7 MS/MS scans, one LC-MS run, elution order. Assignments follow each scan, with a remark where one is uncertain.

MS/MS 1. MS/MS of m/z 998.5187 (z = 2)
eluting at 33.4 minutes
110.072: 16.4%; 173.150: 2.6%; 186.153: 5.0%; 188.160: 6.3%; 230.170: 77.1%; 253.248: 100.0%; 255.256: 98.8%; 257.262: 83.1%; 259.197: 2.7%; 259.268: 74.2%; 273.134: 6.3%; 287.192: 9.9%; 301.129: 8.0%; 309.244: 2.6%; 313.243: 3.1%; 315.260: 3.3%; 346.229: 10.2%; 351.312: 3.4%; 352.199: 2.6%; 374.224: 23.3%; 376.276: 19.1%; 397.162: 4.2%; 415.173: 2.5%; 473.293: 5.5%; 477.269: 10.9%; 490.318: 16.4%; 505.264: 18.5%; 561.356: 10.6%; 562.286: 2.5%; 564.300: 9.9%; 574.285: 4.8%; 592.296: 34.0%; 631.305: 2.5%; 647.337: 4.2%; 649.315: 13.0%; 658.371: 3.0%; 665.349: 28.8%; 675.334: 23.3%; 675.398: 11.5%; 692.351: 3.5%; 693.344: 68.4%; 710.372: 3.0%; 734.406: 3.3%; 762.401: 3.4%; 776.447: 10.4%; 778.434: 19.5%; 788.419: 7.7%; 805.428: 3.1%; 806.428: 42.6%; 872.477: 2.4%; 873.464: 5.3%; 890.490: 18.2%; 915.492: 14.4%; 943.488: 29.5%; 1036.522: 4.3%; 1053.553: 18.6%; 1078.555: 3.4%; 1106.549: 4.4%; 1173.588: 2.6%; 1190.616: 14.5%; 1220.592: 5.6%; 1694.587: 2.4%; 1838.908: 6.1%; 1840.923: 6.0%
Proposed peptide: [TMT6plex]-GSMSTIHYNTNANK[TMT6plex], 0.99
Monoisotopic mass: 1995.0250 Da
Matched intensity: 59%
Protein's organism: Pisum sativum
Fragment annotation: 110.07 -> Imm-H, 230.17 -> tag ion, 259.20 -> a1, 273.13 -> int. HY-CO, 287.19 -> b1, 301.13 -> int. HY, 346.23 -> a2, 352.20 -> int. TIH, 374.22 -> b2, 376.28 -> y1, 415.17 -> int. HYN, 473.29 -> y2-NH3, 477.27 -> a3, 490.32 -> y2, 505.26 -> b3, 561.36 -> y3, 564.30 -> a4, 574.29 -> b4-H2O, 592.30 -> b4, 658.37 -> y4-NH3, 665.35 -> a5, 675.33 -> b5-H2O, 675.40 -> y4, 693.34 -> b5, 776.45 -> y5, 778.43 -> a6, 788.42 -> b6-H2O, 806.43 -> b6, 872.48 -> y6-H2O, 873.46 -> y6-NH3, 890.49 -> y6, 915.49 -> a7, 943.49 -> b7, 1036.52 -> y7-NH3, 1053.55 -> y7, 1078.56 -> a8, 1106.55 -> b8, 1173.59 -> y8-NH3, 1190.62 -> y8, 1220.59 -> b9

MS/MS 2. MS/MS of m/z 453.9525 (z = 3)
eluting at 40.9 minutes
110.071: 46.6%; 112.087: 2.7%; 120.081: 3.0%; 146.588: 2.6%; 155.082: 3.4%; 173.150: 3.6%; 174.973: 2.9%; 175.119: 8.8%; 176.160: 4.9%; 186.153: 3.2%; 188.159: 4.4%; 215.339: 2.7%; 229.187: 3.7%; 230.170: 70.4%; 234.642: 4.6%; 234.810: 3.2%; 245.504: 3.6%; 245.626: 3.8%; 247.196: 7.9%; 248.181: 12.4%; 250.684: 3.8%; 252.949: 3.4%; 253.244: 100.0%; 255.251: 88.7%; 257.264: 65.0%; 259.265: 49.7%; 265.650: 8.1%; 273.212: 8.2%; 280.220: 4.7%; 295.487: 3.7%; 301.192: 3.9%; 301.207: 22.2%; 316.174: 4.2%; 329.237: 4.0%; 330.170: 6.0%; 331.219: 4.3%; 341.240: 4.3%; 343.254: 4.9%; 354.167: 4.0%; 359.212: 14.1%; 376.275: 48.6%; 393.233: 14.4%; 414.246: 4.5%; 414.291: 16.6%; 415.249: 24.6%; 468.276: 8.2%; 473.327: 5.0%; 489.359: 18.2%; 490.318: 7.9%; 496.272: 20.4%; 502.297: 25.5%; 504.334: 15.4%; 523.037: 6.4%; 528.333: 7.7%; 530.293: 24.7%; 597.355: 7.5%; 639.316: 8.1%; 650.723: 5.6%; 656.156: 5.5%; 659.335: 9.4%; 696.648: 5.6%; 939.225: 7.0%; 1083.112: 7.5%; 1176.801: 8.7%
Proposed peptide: [TMT6plex]-YHEVLLK[TMT6plex], 0.75
Fragment annotation: 110.07 -> Imm-H, 230.17 -> tag ion, 265.65 -> b2++, 330.17 -> b3++, 376.28 -> y1, 393.23 -> b1, 489.36 -> y2, 502.30 -> a2, 530.29 -> b2, 659.34 -> b3

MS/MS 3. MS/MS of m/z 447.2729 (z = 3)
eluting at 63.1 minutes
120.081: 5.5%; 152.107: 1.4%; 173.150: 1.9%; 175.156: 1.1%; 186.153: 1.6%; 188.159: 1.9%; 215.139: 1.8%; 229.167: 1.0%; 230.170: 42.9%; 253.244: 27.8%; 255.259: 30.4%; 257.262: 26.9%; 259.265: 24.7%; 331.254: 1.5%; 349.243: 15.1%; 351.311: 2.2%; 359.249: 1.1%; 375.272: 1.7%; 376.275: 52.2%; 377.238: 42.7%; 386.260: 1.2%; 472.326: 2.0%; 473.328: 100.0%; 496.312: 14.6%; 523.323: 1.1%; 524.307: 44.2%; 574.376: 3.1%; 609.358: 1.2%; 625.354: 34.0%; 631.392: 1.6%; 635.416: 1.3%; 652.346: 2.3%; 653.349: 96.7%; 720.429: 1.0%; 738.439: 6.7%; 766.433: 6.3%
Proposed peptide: [TMT6plex]-FFEITPK[TMT6plex], 0.99
Monoisotopic mass: 1338.7953 Da
Matched intensity: 77%
Fragment annotation: 120.08 -> Imm-F, 215.14 -> int. IT, 230.17 -> tag ion, 349.24 -> a1, 359.25 -> y1-NH3, 376.28 -> y1, 377.24 -> b1, 473.33 -> y2, 496.31 -> a2, 524.31 -> b2, 574.38 -> y3, 625.35 -> a3, 653.35 -> b3, 738.44 -> a4, 766.43 -> b4

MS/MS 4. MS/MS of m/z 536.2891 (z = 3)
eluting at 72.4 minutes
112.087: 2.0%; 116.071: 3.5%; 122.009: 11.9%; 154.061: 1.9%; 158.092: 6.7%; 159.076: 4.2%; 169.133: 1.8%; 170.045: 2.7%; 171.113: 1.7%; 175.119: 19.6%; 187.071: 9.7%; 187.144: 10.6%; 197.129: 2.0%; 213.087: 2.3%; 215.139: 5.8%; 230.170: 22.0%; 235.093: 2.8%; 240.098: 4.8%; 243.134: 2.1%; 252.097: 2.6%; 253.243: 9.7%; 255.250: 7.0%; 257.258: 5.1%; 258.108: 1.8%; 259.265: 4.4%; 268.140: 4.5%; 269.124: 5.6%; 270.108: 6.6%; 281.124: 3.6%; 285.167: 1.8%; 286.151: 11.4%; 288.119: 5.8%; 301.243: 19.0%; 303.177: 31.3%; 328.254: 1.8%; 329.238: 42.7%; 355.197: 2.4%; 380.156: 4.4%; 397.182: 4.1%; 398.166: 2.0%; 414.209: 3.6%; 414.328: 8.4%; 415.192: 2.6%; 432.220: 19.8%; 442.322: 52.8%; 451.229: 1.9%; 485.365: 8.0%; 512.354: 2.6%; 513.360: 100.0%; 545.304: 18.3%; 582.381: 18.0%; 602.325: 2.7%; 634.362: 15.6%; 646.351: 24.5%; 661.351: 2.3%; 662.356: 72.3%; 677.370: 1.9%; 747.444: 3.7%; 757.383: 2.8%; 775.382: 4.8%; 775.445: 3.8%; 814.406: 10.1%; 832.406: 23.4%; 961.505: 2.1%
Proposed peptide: [+229.1629]-VIAC[+45.9877]IGETLEQR, 0.90
Protein's organism: Pisum sativum
Fragment annotation: 112.09 -> Imm-R-NH3, 158.09 -> y1-NH3, 159.08 -> int. GE-CO, 171.11 -> int. IG, 175.12 -> y1, 187.07 -> int. GE, 187.14 -> int. TL-CO, 197.13 -> int. TL-H2O, 215.14 -> int. TL, 230.17 -> tag ion, 240.10 -> int. EQ-H2O, 243.13 -> int. LE, 258.11 -> int. EQ, 270.11 -> int. GET-H2O, 285.17 -> y2-H2O, 286.15 -> y2-NH3, 288.12 -> int. GET, 301.24 -> a1, 303.18 -> y2, 329.24 -> b1, 414.21 -> y3-H2O, 414.33 -> a2, 415.19 -> y3-NH3, 432.22 -> y3, 442.32 -> b2, 485.37 -> a3, 513.36 -> b3, 545.30 -> y4, 634.36 -> a4, 646.35 -> y5, 662.36 -> b4, 747.44 -> a5, 757.38 -> y6-H2O, 775.45 -> b5, 814.41 -> y7-H2O, 961.51 -> b7

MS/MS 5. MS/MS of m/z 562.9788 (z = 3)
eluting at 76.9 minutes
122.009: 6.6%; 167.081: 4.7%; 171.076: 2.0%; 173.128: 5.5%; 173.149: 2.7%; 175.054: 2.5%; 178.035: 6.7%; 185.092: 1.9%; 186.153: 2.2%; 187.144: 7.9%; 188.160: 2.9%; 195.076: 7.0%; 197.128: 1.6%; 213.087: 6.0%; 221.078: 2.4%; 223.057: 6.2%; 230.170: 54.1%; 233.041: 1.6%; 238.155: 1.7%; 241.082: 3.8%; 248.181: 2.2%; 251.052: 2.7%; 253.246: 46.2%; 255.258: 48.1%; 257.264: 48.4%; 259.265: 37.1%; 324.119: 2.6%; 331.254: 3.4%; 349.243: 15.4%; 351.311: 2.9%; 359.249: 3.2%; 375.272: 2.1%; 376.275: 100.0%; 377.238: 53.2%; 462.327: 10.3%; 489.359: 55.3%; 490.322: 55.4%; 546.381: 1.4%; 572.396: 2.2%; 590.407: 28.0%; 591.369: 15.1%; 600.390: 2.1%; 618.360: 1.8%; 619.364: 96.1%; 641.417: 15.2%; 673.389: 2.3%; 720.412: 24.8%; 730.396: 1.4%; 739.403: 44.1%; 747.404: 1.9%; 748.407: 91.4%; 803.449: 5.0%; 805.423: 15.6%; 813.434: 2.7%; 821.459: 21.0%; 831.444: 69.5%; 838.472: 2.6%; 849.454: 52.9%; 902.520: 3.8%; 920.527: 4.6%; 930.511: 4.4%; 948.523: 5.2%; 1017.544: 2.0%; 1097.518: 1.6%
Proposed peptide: [+229.1629]-FLEETVC[+45.9877]TLK[+229.1629], 0.90
Fragment annotation: 223.06 -> int. C[+45.9877]T-CO, 230.17 -> tag ion, 233.04 -> int. C[+45.9877]T-H2O, 251.05 -> int. C[+45.9877]T, 349.24 -> a1, 359.25 -> y1-NH3, 376.28 -> y1, 377.24 -> b1, 462.33 -> a2, 489.36 -> y2, 490.32 -> b2, 572.40 -> y3-H2O, 590.41 -> y3, 591.37 -> a3, 619.36 -> b3, 720.41 -> a4, 730.40 -> b4-H2O, 739.40 -> y4, 748.41 -> b4, 821.46 -> a5, 831.44 -> b5-H2O, 838.47 -> y5, 849.45 -> b5, 920.53 -> a6, 930.51 -> b6-H2O, 948.52 -> b6, 1097.52 -> b7

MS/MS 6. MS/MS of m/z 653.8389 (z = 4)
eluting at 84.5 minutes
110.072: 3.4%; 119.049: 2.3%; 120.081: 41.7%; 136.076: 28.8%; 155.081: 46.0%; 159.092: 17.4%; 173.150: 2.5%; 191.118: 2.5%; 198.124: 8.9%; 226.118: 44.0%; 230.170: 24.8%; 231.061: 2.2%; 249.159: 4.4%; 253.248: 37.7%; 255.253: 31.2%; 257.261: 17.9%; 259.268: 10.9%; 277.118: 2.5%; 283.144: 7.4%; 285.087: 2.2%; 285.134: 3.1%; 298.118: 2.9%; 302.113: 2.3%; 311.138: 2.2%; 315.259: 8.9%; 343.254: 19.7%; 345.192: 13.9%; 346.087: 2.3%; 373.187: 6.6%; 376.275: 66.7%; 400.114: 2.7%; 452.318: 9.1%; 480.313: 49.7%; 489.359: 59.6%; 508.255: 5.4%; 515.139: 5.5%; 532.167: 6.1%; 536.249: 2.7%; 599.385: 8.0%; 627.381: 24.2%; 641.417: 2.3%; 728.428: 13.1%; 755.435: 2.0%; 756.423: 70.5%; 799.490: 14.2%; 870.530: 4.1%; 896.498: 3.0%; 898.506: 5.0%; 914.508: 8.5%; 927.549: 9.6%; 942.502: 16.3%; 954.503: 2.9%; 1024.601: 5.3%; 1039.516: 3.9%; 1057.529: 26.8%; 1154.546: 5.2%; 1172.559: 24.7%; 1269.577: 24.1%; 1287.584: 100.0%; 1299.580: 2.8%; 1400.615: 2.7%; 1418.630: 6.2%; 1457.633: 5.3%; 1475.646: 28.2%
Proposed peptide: [TMT6plex]-IHFEWDDDMGIPGAFYIK[TMT6plex], 0.99
Monoisotopic mass: 2611.3187 Da
Matched intensity: 84%
Fragment annotation: 110.07 -> Imm-H, 120.08 -> Imm-F, 136.08 -> Imm-Y, 155.08 -> int. PG, 159.09 -> Imm-W, 226.12 -> int. PGA, 230.17 -> tag ion, 231.06 -> int. DD, 277.12 -> int. FE, 283.14 -> int. FY-CO, 285.13 -> int. HF, 302.11 -> int. WD, 311.14 -> int. FY, 315.26 -> a1, 343.25 -> b1, 346.09 -> int. DDD, 373.19 -> int. PGAF, 376.28 -> y1, 452.32 -> a2, 480.31 -> b2, 489.36 -> y2, 532.17 -> int. WDDD, 536.25 -> int. PGAFY, 599.39 -> a3, 627.38 -> b3, 728.43 -> a4, 756.42 -> b4, 799.49 -> y4, 870.53 -> y5, 914.51 -> a5, 927.55 -> y6, 942.50 -> b5, 1024.60 -> y7, 1039.52 -> b6-H2O, 1057.53 -> b6, 1154.55 -> b7-H2O, 1172.56 -> b7, 1269.58 -> b8-H2O, 1287.58 -> b8, 1400.62 -> b9-H2O, 1418.63 -> b9, 1457.63 -> b10-H2O, 1475.65 -> b10

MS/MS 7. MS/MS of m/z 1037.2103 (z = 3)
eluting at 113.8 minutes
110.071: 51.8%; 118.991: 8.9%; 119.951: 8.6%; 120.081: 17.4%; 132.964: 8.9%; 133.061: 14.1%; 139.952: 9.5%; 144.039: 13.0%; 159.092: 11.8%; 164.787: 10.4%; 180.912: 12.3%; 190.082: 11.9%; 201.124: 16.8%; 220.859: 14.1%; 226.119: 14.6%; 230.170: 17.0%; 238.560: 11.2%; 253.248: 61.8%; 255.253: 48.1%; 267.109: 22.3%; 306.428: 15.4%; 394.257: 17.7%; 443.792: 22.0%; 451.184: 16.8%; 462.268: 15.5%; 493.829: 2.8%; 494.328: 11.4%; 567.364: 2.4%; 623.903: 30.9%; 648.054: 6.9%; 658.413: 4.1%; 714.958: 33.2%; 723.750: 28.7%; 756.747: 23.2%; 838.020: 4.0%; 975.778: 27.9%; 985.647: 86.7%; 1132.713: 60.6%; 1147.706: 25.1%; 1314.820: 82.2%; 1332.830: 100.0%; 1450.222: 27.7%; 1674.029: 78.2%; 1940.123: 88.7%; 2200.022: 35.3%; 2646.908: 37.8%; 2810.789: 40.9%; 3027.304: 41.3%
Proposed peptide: [TMT6plex]-K[TMT6plex]AEVVFLSIVEHEVEFWNMSSGN, 0.90
Monoisotopic mass: 3108.5996 Da
Matched intensity: 52%
Protein's organism: Pisum sativum
Fragment annotation: 110.07 -> Imm-H, 120.08 -> Imm-F, 133.06 -> y1, 159.09 -> Imm-W, 190.08 -> y2, 201.12 -> int. LS, 230.17 -> tag ion, 267.11 -> int. EH, 394.26 -> b3++, 443.79 -> b4++, 985.65 -> b5, 1132.71 -> b6, 1314.82 -> b8-H2O, 1332.83 -> b8, 1674.03 -> b11, 1940.12 -> b13

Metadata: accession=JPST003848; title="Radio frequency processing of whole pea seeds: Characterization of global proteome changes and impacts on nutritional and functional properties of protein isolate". Organism(s): Lathyrus oleraceus subsp. oleraceus. Proteins were digested with trypsin. Acquisition instrument: Q Exactive.